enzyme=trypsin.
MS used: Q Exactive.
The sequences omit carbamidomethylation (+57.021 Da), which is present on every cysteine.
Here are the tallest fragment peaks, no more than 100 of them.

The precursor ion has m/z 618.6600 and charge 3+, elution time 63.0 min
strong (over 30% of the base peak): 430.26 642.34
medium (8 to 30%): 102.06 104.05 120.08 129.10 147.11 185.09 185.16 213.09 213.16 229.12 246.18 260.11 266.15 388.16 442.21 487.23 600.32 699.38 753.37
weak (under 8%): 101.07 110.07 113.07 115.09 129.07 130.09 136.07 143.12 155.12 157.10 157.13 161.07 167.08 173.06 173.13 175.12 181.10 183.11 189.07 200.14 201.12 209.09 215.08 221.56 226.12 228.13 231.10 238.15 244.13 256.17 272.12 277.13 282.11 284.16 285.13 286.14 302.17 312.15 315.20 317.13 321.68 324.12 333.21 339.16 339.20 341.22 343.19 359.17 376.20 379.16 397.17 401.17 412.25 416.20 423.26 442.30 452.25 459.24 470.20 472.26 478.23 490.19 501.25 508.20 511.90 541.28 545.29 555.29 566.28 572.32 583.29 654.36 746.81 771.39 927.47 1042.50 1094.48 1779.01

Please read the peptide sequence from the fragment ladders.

The 3+ precursor at m/z 618.6600 corresponds to a neutral mass of 1852.958 Da.

y series from the C-terminal end, starting value H2O + H+ (19.018):
y1 147.11: +128.09 = K
y2 246.18: +99.07 = V
y3 333.21: +87.03 = S
y4 430.26: +97.05 = P
y5 545.29: +115.03 = D
y6 642.34: +97.05 = P
y7 771.39: +129.05 = E
y9 927.47: +156.08 = possibly G + V (order not shown)
y10 1042.50: +115.03 = D
Delta mass, final y ion to intact peptide (MH+): 811.47 = a stretch that the mass alone does not identify

b ladder from the N-terminus, baseline proton = 1.007:
b 129.07: +128.06 = possibly Q, or A + G (order not shown)
b 260.11: +131.04 = M
b 388.16: +128.05 = Q
b 487.23: +99.07 = V
b 600.32: +113.09 = L/I
b 699.38: +99.06 = V

Between the cleavages of b 699.38 and y 1042.50, by the precursor mass: 113.09 = L/I

From these steps alone: <gap 128.06>MQVLVLD<gap 156.08>EPDPSVK. Read L as L or I.

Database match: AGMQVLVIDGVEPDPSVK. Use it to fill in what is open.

128.06 = AG (calculated 128.059)
156.08 = GV (calculated 156.090)
The peptide's calculated mass is 1852.960 Da.

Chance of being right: 0.99
Fragment assignments:
  101.07 a2
  102.06 imm(E)
  104.05 imm(M)
  129.07 b2
  129.10 y1-H2O
  130.09 y1-NH3
  147.11 y1
  157.10 int(GV)
  161.07 int(GM-CO)
  167.08 int(PS-H2O)
  173.06 int(DG)
  185.09 int(PS)
  185.16 int(VL-CO)
  189.07 int(GM)
  200.14 int(QV-CO)
  201.12 int(ID-CO)
  213.09 int(PD)
  213.16 int(VL)
  228.13 int(QV)
  229.12 int(ID)
  246.18 y2
  260.11 b3
  266.15 int(PSV-H2O)
  272.12 int(DGV)
  284.16 int(PSV)
  286.14 int(IDG)
  315.20 y3-H2O
  317.13 int(GMQ)
  321.68 y6++
  333.21 y3
  341.22 int(QVL)
  359.17 int(MQV)
  388.16 b4
  397.17 int(PDPS)
  401.17 int(DGVE)
  412.25 y4-H2O
  416.20 int(GMQV)
  430.26 y4
  459.24 a5
  470.20 b5-NH3
  472.26 int(MQVL)
  487.23 b5
  545.29 y5
  572.32 a6
  583.29 b6-NH3
  600.32 b6
  642.34 y6
  699.38 b7
  753.37 y7-H2O
  771.39 y7
  927.47 y9
  1042.50 y10